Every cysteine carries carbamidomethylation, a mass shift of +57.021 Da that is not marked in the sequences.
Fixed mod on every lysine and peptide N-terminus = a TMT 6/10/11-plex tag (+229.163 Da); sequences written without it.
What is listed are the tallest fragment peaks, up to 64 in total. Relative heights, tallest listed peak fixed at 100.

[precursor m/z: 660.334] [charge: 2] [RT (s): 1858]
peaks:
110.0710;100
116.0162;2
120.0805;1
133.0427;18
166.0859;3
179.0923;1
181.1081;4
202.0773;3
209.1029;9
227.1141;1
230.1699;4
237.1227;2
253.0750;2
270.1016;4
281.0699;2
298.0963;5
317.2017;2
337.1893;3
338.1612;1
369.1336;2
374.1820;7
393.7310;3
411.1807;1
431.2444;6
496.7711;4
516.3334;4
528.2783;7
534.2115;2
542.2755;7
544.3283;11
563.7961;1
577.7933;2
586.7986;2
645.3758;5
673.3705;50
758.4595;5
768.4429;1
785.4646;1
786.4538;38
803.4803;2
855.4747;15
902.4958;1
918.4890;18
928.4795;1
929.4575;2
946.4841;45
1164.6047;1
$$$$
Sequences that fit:
- SNIELCHAF [0.99]
Modifications: only the fixed ones; Theoretical neutral mass: 1318.6543 Da; Intensity explained: 88%; Backbone bonds with an ion: 8 of 8; Source protein: Universal stress protein (EU348_21840, A0A411DTN8); Position in protein: 30-38
Explained peaks:
y1 166.09
y2 237.12
y3 374.18
y4 534.21
b1 317.20
b2 431.24
b3 544.33
b4 673.37
b5 786.45
b6 946.48
b7 2+ 542.28
b8 2+ 577.79
b5-H2O 768.44
b6-H2O 928.48
b6-NH3 929.46
a3 516.33
a4 645.38
a5 758.46
a6 918.49
internal HA-CO 181.11
internal HA 209.10
internal CH-CO 270.10
internal CH 298.10
internal CHA 369.13
internal LCH 411.18
immonium H 110.07
immonium F 120.08
immonium C(cam) 133.04
intact tag 230.17

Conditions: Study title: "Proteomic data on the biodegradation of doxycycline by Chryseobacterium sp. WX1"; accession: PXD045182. The sample originates from Chryseobacterium sp. P567. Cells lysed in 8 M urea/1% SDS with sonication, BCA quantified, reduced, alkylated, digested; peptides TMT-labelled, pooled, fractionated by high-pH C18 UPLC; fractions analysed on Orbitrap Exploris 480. Conditions of this sample: strain: WX1; material: cells; time: 24 h; medium: doxycycline degradation medium. The digest was prepared with trypsin. The instrument in this experiment was Orbitrap Exploris 480; ions were fragmented by HCD.